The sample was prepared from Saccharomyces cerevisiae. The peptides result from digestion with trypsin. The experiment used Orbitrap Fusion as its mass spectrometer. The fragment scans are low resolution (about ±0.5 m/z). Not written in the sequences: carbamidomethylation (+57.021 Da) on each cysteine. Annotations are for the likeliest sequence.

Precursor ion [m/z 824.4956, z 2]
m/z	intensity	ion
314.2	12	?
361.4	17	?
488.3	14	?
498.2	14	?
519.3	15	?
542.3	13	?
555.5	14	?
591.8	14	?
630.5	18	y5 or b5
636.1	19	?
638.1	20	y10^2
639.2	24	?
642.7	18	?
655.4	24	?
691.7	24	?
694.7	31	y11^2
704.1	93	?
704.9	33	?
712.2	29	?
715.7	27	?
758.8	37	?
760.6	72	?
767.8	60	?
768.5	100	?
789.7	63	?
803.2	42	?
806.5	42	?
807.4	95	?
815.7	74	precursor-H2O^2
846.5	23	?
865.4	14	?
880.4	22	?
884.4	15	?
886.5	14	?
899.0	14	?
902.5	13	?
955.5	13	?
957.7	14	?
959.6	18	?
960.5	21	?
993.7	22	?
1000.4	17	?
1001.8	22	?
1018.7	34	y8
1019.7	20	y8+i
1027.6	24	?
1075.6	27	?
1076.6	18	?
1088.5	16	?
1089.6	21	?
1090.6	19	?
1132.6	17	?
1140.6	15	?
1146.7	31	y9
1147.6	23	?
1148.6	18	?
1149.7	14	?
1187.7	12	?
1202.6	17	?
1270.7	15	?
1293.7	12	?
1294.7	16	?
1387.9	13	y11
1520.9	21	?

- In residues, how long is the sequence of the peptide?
  The peptide is 13 residues long.

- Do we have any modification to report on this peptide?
  No, none.

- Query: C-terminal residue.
  K, that is, lysine.

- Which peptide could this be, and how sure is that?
  IFLQQFLQELLKK, probability 0.99

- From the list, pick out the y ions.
  y8, y9, y10 and y11.

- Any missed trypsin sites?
  The number of missed sites is 1: after K12.

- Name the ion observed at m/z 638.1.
  The peak at m/z 638.1 belongs to y10^2, i.e. the last 10 residues (QQFLQELLKK), charge 2+.

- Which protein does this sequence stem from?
  SWI/SNF chromatin-remodeling complex subunit SWI1 (SWI1, P09547), residues 506 to 518.